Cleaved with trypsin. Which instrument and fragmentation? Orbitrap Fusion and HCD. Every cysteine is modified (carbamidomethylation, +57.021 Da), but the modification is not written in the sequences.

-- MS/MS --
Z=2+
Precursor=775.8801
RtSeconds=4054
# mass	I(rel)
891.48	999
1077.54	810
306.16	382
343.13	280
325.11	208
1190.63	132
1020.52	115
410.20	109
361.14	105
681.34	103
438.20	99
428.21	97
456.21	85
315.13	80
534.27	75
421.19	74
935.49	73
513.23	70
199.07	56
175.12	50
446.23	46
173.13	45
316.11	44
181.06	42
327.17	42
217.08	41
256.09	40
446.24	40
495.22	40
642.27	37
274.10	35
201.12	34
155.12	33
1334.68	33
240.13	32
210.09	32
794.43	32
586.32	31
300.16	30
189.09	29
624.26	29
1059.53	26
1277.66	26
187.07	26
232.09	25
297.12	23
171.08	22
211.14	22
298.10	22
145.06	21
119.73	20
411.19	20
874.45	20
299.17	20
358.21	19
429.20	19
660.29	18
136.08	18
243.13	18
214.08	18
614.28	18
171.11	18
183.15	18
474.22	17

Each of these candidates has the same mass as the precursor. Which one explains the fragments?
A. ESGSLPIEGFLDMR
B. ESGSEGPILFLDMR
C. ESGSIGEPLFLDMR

C; ESGSIGEPLFLDMR.

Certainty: 99%
Peak annotations:
- y7, 891.48
- y9, 1077.54
- y2, 306.16
- b4-H2O, 343.13
- y10, 1190.63
- y8, 1020.52
- b4, 361.14
- y5, 681.34
- b5-H2O, 456.21
- y4, 534.27
- y3, 421.19
- b6-H2O, 513.23
- b2-H2O, 199.07
- y1, 175.12
- a5, 446.23
- SI-CO internal, 173.13
- b2, 217.08
- b3-H2O, 256.09
- y7^2, 446.24
- b7-H2O, 642.27
- b3, 274.10
- SI internal, 201.12
- y12, 1334.68
- y6, 794.43
- PLFLD internal, 586.32
- IGE internal, 300.16
- a2, 189.09
- y9-H2O, 1059.53
- y11, 1277.66
- GE internal, 187.07
- SGS internal, 232.09
- PL internal, 211.14
- SG internal, 145.06
- y7-NH3, 874.45
- PLF internal, 358.21
- b7, 660.29
- SGS-H2O internal, 214.08
- IG internal, 171.11
- PL-CO internal, 183.15
- b5, 474.22